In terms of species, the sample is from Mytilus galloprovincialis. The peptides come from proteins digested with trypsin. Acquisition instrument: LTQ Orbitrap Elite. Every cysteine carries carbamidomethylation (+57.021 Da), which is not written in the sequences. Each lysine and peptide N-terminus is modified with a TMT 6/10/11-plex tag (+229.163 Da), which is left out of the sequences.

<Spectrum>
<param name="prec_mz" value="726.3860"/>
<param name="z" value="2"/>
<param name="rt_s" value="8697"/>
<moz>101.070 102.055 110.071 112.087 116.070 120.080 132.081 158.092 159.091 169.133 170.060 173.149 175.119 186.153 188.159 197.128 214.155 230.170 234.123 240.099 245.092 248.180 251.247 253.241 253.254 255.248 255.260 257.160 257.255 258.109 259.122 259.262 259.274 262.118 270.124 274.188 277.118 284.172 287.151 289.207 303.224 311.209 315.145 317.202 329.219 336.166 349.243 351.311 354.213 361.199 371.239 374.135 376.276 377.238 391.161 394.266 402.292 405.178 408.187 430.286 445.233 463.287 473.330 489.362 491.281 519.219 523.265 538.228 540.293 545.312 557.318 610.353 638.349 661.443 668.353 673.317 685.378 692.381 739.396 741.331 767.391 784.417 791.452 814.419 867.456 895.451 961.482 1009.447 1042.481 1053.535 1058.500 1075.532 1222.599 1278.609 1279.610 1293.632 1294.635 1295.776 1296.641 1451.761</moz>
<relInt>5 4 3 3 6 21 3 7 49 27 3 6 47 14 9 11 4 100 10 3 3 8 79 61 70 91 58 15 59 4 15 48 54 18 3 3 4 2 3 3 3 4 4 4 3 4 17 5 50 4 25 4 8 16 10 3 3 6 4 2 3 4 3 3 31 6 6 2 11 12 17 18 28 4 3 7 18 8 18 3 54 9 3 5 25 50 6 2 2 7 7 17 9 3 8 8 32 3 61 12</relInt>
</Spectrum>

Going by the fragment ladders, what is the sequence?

The precursor is at m/z 726.3860, its charge is 2+, and its neutral mass is 1450.757 Da.

The y series goes from the C-terminus, and its starting value is water plus a proton (19.018):
y1 175.119: +156.101 = R
y2 274.188: +99.069 = V
y3 371.239: +97.051 = P
y4 557.318: +186.079 = W
y5 685.378: +128.060 = Q
y6 814.419: +129.041 = E
y7 961.482: +147.063 = F
y8 1075.532: +114.050 = N
From: last y ion; to: whole peptide (MH+); difference: 376.23 = F with the terminal +229.16

b ions read from the N-terminal end; the starting point is a proton (1.007):
b1 377.238: +376.231 = F with the terminal +229.16
b2 491.281: +114.043 = N
b3 638.349: +147.068 = F
b4 767.391: +129.042 = E
b5 895.451: +128.060 = Q

The matching peptide is FNFEQWPVR; 1450.756 Da is its calculated mass.

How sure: high
Peaks accounted for:
101.070: Q immonium
102.055: E immonium
112.087: R-NH3 immonium
120.080: F immonium
158.092: y1-NH3
159.091: W immonium
175.119: y1
230.170: whole tag
257.160: y2-NH3
274.188: y2
349.243: a1
354.213: y3-NH3
371.239: y3
377.238: b1
391.161: NFE internal
405.178: FEQ internal
463.287: a2
491.281: b2
519.219: NFEQ internal
540.293: y4-NH3
557.318: y4
610.353: a3
638.349: b3
668.353: y5-NH3
685.378: y5
739.396: a4
767.391: b4
814.419: y6
867.456: a5
895.451: b5
961.482: y7
1058.500: y8-NH3
1075.532: y8
1451.761: p